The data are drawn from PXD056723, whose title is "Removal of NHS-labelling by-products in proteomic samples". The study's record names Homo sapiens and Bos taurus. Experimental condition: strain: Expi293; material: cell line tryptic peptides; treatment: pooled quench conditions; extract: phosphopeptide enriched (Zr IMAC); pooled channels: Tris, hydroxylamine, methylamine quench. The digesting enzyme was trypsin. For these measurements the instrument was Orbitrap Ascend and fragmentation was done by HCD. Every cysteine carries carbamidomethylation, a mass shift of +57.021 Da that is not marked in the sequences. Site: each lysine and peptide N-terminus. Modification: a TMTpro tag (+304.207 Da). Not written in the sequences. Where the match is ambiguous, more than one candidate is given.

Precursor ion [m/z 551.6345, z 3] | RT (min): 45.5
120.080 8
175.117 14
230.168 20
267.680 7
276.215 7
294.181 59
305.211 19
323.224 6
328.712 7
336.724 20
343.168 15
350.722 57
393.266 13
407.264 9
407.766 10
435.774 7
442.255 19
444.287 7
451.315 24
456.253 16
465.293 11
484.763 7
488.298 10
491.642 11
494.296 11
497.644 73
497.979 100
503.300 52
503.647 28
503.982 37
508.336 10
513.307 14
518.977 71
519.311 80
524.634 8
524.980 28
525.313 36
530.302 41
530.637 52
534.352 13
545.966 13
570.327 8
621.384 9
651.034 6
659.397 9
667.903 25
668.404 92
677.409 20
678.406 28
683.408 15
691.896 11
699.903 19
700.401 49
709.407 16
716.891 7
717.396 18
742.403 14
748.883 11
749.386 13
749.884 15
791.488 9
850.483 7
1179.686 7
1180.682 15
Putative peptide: RGS(ph)LLGSM(ox)K
Reliability: firm
Other possibilities: -
Mods: phosphorylation on S3 and oxidation on M8
Elemental formula: C55[13C]14H124N15[15N]4O22PS
Calculated mass: 1651.8978 Da
Mass error: -9.7 ppm
Matched intensity: 38%
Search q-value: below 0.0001
Precursor neutral mass: 1651.882 Da
Residues the ladder does not order: R1-S3, S7-M8
Annotated peaks: precursor-H3PO4+++ 13C (519.311); precursor-H3PO4+++ (518.977); b(3)-H3PO4++ (294.181); b(4)-H3PO4++ (350.722); precursor-CH4SO+++ 13C (530.637); precursor-CH4SO+++ (530.302); y(4)-CH4SO (678.406); y(1) (451.315); intact tag (305.211); b(5)++ (456.253); b(3)++ (343.168); y(4) (742.403); y(2)-CH4SO (534.352); precursor-NH3+++ (545.966); b(5)-H3PO4++ 13C (407.766); b(5)-H3PO4++ (407.264); y(5)-CH4SO (791.488); y(3)-CH4SO (621.384); b(6)++ (484.763); b(6)-H3PO4++ (435.774)